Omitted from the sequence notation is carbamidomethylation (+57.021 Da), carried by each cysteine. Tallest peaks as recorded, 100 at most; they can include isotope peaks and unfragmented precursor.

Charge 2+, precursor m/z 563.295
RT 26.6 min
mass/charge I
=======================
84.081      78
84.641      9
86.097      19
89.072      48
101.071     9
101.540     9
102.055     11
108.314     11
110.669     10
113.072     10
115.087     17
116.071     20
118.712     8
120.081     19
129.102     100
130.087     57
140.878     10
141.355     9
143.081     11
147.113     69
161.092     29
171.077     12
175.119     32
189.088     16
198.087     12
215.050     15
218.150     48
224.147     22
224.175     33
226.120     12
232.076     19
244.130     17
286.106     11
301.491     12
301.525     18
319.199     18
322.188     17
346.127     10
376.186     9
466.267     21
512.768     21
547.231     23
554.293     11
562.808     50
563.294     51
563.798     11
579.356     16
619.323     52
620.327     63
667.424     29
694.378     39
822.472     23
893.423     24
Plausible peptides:
1) TSDKDIFTAK - high, 99%
PTMs: none; Formula: C49H80N12O18; Matched intensity: 53%; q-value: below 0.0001; Protein's organism: Streptomyces peucetius
Peak identities: [(84.081, "Imm-K-17"), (86.097, "Imm-L/I"), (120.081, "Imm-F"), (129.102, "y1-18"), (130.087, "y1-17"), (147.113, "y1"), (161.092, "a2"), (171.077, "b2-18"), (189.088, "b2"), (218.150, "y2"), (286.106, "b3-18"), (319.199, "y3"), (376.186, "internal DIF"), (466.267, "y4"), (512.768, "y9^2"), (547.231, "b5"), (554.293, "p-18^2"), (563.294, "p^2"), (563.798, "p^2+i"), (579.356, "y5"), (694.378, "y6"), (822.472, "y7")]

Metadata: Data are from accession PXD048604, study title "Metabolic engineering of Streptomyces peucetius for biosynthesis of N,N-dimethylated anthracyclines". This sample is of Streptomyces peucetius subsp. caesius origin. Peptides were generated by digestion with trypsin. Note that the data were acquired on Q Exactive HF with HCD fragmentation.